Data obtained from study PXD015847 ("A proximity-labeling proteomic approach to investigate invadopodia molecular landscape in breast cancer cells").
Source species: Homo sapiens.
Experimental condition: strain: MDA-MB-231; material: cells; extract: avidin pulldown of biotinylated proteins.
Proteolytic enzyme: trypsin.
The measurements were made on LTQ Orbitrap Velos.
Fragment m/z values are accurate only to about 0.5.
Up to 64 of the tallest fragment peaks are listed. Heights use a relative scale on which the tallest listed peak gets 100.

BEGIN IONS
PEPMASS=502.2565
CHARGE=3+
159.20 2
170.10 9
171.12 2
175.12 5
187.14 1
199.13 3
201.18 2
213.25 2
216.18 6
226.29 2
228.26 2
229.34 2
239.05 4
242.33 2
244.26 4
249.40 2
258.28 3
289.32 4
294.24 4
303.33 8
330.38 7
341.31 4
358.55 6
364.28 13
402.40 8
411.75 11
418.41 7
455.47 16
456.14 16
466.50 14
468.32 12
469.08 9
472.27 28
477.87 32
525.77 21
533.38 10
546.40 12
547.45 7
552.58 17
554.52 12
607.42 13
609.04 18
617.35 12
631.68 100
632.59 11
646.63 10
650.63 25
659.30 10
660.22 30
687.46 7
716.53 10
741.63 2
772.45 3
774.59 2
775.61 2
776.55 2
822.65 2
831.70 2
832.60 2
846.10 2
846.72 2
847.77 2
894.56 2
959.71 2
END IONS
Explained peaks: 216.18: a(1), 244.26: b(1), 303.33: y(2), 330.38: y(5)^2, 341.31: b(2), 411.75: y(6)^2, 418.41: y(3), 455.47: b(3), 468.32: y(7)^2, 525.77: y(8)^2, 546.40: y(4), 631.68: y(10)^2, 659.30: y(5), 959.71: b(7)
Suggested sequence: (+57.02)-WPNDLYLQDRK, 0.85
Monoisotopic mass: 1503.7470 Da
Share of listed intensity explained: 36%
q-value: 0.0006
From protein: Bifunctional ligase/repressor BirA (birA, P06709)
Location: 173-183
Measured neutral mass: 1503.748 Da
Residues whose order the peaks leave open: R10-K11